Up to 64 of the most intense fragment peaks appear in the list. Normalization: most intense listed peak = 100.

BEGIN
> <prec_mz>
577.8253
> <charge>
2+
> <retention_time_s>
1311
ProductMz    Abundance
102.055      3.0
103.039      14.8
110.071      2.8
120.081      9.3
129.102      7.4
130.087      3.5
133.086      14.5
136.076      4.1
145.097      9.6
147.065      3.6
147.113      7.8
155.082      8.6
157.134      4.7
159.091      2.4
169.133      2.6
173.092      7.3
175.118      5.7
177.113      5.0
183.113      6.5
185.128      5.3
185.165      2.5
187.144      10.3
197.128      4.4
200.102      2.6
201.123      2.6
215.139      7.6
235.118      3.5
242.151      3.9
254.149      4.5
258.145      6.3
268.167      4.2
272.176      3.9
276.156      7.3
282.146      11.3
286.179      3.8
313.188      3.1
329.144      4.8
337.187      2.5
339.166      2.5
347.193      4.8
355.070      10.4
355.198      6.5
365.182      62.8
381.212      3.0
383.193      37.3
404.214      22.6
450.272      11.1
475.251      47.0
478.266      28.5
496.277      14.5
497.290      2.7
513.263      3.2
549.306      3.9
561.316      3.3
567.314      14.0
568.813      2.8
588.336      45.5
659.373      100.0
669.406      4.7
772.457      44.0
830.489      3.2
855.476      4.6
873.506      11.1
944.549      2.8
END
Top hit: (pyro)-QVATLAIAGAEK (99%)
Modifications: cyclisation to pyroglutamate on the N-terminus | Molecular formula: C51H87N13O17 | Calculated mass: 1153.6343 Da | Share of listed intensity explained: 82% | Bond coverage: 10 of 11 | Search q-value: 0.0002 | Source protein: ATP synthase subunit b (atpF, Q9KNH1) | Organism: Vibrio cholerae | Neutral mass: 1153.636 Da | Stretches of unproven order: Q1-V2
Labelled peaks: imm E 102.055 | y1-18 129.102 | y1-17 130.087 | int AT-28 145.097 | y1 147.113 | int AT-18 155.082 | int LA-28 157.134 | int AT 173.092 | a2 183.113 | int LA 185.128 | int TL-28 187.144 | int TL-18 197.128 | int AGA 200.102 | int TL 215.139 | int IAG 242.151 | a3 254.149 | y2-18 258.145 | int ATL-18 268.167 | y2 276.156 | b3 282.146 | int ATL 286.179 | int AIAG 313.188 | int AGAE 329.144 | y3 347.193 | a4 355.198 | b4-18 365.182 | b4 383.193 | y4 404.214 | y5 475.251 | b5-18 478.266 | b5 496.277 | b6-18 549.306 | b6 567.314 | y6 588.336 | y7 659.373 | y8 772.457 | y9 873.506 | y10 944.549

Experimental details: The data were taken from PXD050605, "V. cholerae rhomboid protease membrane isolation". The sample analysed here came from Vibrio cholerae O1 biovar El Tor str. N16961. Experimental condition: strain: N16961; material: membrane fraction; fraction: gel band 10. Proteolytic enzyme: trypsin. The instrument was Orbitrap Fusion Lumos.